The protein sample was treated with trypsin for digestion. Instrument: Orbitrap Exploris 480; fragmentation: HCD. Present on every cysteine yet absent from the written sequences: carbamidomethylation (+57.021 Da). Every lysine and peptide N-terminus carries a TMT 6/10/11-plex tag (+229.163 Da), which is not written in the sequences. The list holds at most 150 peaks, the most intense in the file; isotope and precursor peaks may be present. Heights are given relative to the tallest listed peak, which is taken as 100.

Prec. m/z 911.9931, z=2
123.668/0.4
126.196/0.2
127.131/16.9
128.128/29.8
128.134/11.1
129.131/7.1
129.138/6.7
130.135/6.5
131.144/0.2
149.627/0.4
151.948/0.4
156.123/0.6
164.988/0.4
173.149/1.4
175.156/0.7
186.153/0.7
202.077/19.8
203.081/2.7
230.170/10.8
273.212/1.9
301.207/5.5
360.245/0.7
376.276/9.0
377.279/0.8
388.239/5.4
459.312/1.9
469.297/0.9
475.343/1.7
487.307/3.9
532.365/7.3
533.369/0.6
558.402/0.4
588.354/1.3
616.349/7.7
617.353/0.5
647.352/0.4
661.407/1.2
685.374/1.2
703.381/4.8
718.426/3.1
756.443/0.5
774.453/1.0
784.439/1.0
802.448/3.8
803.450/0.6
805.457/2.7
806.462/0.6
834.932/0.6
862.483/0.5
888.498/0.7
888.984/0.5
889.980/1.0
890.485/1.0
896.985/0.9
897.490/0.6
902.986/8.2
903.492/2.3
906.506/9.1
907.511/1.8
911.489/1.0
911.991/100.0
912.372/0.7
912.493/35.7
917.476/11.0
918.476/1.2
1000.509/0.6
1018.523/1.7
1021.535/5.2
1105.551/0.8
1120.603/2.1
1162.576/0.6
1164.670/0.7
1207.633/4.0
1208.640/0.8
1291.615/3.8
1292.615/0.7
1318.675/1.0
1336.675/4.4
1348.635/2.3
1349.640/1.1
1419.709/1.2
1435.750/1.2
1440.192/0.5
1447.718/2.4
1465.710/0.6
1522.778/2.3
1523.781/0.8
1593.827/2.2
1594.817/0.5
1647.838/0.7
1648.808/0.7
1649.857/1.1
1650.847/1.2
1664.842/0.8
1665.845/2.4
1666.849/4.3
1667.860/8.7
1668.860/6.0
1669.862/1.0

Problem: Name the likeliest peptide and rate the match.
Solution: ASVESVDTSGEGVK
Estimated confidence: 99%

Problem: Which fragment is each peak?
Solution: y1 at 376.276 | y2 at 475.343 | y3 at 532.365 | y4 at 661.407 | y5 at 718.426 | y6 at 805.457 | y7 at 906.506 | y8 at 1021.535 | y9 at 1120.603 | y10 at 1207.633 | y11 at 1336.675 | y12 at 1435.750 | y13 at 1522.778 | b1 at 301.207 | b2 at 388.239 | b3 at 487.307 | b4 at 616.349 | b5 at 703.381 | b6 at 802.448 | b7 at 917.476 | b8 at 1018.523 | b9 at 1105.551 | b10 at 1162.576 | b11 at 1291.615 | b12 at 1348.635 | b13 at 1447.718 | y7-H2O at 888.498 | y11-H2O at 1318.675 | b3-H2O at 469.297 | b5-H2O at 685.374 | b6-H2O at 784.439 | b8-H2O at 1000.509 | a1 at 273.212 | a2 at 360.245 | a3 at 459.312 | a4 at 588.354 | a6 at 774.453 | a13 at 1419.709 | precursor-H2O++ at 902.986 | precursor++ at 911.991 | cleaved tag at 230.170 | reporter at 127.131 | reporter at 128.128 | reporter at 128.134 | reporter at 129.131 | reporter at 129.138 | reporter at 130.135 | reporter at 131.144 | y1 iso1 at 377.279 | y3 iso1 at 533.369 | b4 iso1 at 617.353 | b6 iso1 at 803.450 | y6 iso1 at 806.462 | precursor-H2O++ iso1 at 903.492 | y7 iso1 at 907.511 | precursor++ iso1 at 912.493 | b7 iso1 at 918.476 | y10 iso1 at 1208.640 | b11 iso1 at 1292.615 | b12 iso1 at 1349.640 | y13 iso1 at 1523.781

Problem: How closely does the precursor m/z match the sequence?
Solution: Computed m/z 911.9936, giving -0.5 ppm error.

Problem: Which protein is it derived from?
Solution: Dihydrolipoyl dehydrogenase (AOB46_02405, A0A0N0IY78, Chryseobacterium indologenes), residues 233 to 246 (not unique: other genes encoding it, 3).